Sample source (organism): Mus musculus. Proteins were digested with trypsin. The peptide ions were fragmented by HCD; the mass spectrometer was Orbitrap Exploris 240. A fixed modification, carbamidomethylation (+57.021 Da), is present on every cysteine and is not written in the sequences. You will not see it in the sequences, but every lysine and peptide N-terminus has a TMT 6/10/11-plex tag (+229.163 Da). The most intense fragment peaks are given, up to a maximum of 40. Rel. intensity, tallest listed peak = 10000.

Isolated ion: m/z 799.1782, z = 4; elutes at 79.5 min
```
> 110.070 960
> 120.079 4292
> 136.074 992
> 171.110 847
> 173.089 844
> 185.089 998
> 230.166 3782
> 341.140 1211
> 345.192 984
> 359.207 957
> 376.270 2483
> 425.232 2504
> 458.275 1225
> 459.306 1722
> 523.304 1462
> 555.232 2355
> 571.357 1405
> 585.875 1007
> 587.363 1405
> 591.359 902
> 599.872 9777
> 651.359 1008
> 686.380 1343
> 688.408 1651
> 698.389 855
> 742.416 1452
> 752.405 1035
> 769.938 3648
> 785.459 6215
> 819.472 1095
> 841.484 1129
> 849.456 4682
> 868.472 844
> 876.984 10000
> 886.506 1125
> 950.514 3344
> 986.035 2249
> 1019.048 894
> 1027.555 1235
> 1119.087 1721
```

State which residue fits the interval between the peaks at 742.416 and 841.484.
The observed gap, 99.068, agrees with the residue mass of valine (V), 99.068.

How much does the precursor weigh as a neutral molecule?
Applying (m/z − 1.00728) × 4 yields 3192.684 Da.

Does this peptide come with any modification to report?
Yes, it is modified: oxidation on M22.

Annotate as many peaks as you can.
876.984 is b12²⁺, 599.872 is b7²⁺, 785.459 is y5-CH4SO, 849.456 is y5, 120.079 is imm. F, 230.166 is tag ion, 769.938 is b10²⁺, 425.232 is y5²⁺, 376.270 is y1, 555.232 is internal-PQDVD, 986.035 is b14²⁺, 459.306 is y2-CH4SO, 688.408 is y4-CH4SO, 523.304 is y2, 742.416 is b5, 571.357 is b3, 587.363 is y3-CH4SO, 1027.555 is b15-H2O²⁺, 458.275 is b2, 341.140 is internal-PQD, 841.484 is b6, 886.506 is y6-CH4SO, 819.472 is b11²⁺, 752.405 is y4, 651.359 is y3, 345.192 is b1, 591.359 is b7-NH3²⁺, 698.389 is internal-KPQD, 173.089 is internal-AT, 868.472 is b12-NH3²⁺

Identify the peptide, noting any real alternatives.
DLLNGVKPQDVDFATTATPTQM[Oxidation]K
Confidence: 0.99

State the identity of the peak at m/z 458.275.
m/z: 458.275 | Ion: b2 | Description: the first 2 residues (DL), charge 1+

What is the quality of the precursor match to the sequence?
-14.8 ppm, based on a calculated m/z of 799.1900.

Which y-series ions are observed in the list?
y1, y2, y3, y4 and y5.

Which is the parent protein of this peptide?
CCA tRNA nucleotidyltransferase 1, mitochondrial (Trnt1, Q8K1J6), residues 68 to 90.